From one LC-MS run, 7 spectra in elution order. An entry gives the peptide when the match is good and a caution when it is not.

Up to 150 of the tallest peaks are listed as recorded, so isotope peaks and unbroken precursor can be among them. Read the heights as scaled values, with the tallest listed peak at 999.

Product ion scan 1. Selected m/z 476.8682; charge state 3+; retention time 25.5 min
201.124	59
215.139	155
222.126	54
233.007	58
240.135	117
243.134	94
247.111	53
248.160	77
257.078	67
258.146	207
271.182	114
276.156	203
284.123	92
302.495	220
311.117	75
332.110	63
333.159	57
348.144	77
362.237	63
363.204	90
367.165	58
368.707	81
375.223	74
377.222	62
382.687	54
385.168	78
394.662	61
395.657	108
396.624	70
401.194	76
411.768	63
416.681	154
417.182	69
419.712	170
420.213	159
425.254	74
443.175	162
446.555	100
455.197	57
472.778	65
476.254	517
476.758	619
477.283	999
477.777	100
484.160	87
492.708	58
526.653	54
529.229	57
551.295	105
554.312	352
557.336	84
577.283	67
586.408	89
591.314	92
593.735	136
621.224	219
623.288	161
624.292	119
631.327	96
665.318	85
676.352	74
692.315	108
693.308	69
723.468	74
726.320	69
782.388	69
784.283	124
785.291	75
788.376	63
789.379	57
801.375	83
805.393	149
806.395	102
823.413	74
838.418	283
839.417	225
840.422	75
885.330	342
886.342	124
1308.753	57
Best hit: LEDSVTYHC[Cysteinyl]SR
Estimated confidence: 0.85
Modifications: cysteinylation on C9 | Elemental formula: C57H89N17O22S2 | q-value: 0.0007
Peak annotations:
* 885.330 = y6
* 621.224 = y4
* 443.175 = y6++
* 215.139 = a2
* 593.735 = y9++
* 886.342 = y6 M+1
* 784.283 = y5
* 243.134 = b2
* 484.160 = y3
* 311.117 = y4++
* 785.291 = y5 M+1
* 332.110 = int EDS
* 492.708 = y7++

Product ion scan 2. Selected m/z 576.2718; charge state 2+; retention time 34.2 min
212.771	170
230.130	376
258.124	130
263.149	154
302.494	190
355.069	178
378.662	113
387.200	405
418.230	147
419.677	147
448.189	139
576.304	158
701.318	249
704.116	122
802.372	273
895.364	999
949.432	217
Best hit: TTFTAQDPDR
Estimated confidence: 0.90
Modifications: none | Elemental formula: C48H74N14O19 | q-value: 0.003
Peak annotations:
* 387.200 = y3
* 802.372 = y7
* 701.318 = y6
* 949.432 = y8

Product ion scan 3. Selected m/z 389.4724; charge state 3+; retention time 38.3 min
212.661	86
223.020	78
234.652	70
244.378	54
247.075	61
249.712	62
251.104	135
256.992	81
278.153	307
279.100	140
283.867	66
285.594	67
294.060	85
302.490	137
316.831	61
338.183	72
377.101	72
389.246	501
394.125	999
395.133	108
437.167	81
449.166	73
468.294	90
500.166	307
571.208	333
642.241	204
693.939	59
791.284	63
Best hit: YDDMAAC[Cysteinyl]MK
Estimated confidence: 0.90
Modifications: cysteinylation on C7 | Elemental formula: C45H71N11O17S4 | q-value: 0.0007
Peak annotations:
* 394.125 = b3
* 571.208 = y4
* 500.166 = y3
* 278.153 = y2
* 642.241 = y5
* 279.100 = b2
* 251.104 = a2
* 294.060 = int AC[Cysteinyl]
* 247.075 = int DM

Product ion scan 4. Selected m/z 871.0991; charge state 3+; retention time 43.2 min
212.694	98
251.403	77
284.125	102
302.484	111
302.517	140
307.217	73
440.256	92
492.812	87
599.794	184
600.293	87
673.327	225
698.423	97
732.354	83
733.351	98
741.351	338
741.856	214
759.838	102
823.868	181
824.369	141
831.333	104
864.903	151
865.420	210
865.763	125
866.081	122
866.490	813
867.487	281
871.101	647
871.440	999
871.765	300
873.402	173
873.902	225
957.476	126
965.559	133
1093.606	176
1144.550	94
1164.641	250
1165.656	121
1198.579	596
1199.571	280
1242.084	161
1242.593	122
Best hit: KPVDEYKDC[Cysteinyl]HLAQVPSHTVVAR
Estimated confidence: 0.35
Peak annotations:
* 871.440 = precursor+++ M+1
* 866.490 = y8
* 871.101 = precursor+++
* 867.487 = y8 M+1
* 1164.641 = y11
* 873.902 = b14++ M+1
* 865.420 = precursor-NH3+++
* 823.868 = b13++
* 1093.606 = y10
* 873.402 = b14++
* 1242.084 = y21++
* 864.903 = b14-NH3++
* 824.369 = b13++ M+1
* 965.559 = y9
* 957.476 = b8-H2O
* 865.763 = precursor-NH3+++ M+1
* 1242.593 = y21++ M+1
* 759.838 = b12++
* 440.256 = b4
* 732.354 = b6
* 307.217 = b3-H2O

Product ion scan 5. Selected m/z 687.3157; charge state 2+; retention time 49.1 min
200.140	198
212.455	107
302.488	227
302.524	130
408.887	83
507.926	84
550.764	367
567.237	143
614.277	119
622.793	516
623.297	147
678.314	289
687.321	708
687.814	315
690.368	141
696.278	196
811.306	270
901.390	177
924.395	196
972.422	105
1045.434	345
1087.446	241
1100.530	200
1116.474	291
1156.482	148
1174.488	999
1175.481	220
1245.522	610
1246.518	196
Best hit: KASYLDC[Glutathione]IR
Estimated confidence: 0.85
Modifications: glutathionylation on C7 | Elemental formula: C56H92N16O20S2 | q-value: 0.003
Peak annotations:
* 1174.488 = y7
* 1245.522 = y8
* 678.314 = precursor-H2O++
* 811.306 = y4
* 1087.446 = y6
* 1175.481 = y7 M+1
* 200.140 = b2
* 1246.518 = y8 M+1
* 924.395 = y5
* 696.278 = y3
* 1156.482 = y7-H2O

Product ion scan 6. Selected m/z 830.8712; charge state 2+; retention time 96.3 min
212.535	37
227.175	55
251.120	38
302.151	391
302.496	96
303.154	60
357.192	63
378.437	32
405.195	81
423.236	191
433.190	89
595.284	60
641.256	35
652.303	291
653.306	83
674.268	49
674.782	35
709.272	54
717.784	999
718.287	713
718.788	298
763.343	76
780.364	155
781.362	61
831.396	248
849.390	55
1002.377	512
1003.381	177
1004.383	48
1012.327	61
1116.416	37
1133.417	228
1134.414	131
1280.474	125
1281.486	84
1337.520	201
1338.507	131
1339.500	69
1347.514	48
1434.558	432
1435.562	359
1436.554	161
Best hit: IIPGFMC[Cysteinyl]QGGDFTR
Estimated confidence: 0.90
Modifications: cysteinylation on C7 | Elemental formula: C71H109N19O21S3 | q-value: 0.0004
Peak annotations:
* 717.784 = y12++
* 718.287 = y12++ M+1
* 1002.377 = y8
* 1434.558 = y12
* 302.151 = int PGF
* 1435.562 = y12 M+1
* 718.788 = y12++ M+2
* 652.303 = y6
* 1133.417 = y9
* 423.236 = y3
* 1003.381 = y8 M+1
* 1436.554 = y12 M+2
* 780.364 = y7
* 1134.414 = y9 M+1
* 433.190 = int PGFM
* 653.306 = y6 M+1
* 763.343 = y7-NH3
* 781.362 = y7 M+1
* 595.284 = y5
* 303.154 = int PGF M+1
* 227.175 = b2
* 709.272 = y12-NH3++
* 1004.383 = y8 M+2

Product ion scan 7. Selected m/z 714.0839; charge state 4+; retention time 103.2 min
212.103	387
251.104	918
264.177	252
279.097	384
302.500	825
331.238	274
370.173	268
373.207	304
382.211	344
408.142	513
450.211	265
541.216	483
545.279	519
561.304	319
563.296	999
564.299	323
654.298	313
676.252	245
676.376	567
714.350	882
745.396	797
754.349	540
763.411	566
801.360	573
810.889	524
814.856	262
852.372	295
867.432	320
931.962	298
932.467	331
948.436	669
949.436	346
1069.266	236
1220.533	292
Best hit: HTGPGILSMANAGPNTNGSQFFIC[Cysteinyl]TAK
Estimated confidence: 0.40
Peak annotations:
* 563.296 = b6
* 745.396 = b8-H2O
* 948.436 = y7
* 801.360 = y6
* 676.376 = b7
* 763.411 = b8
* 545.279 = b6-H2O
* 541.216 = y4
* 212.103 = int PN
* 949.436 = y7 M+1
* 382.211 = b8++
* 564.299 = b6 M+1
* 654.298 = y5
* 373.207 = b8-H2O++
* 852.372 = y15++
* 1220.533 = y10
* 370.173 = int GPNT
* 450.211 = b5
* 814.856 = y14-H2O++

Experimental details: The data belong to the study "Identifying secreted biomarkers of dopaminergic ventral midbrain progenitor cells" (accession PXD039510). The biological source of the sample is Homo sapiens. Conditions of this sample: method: label-free LC-MS/MS, Q Exactive HF-X. Proteolytic enzyme: trypsin. The technique used to fragment the peptides was HCD.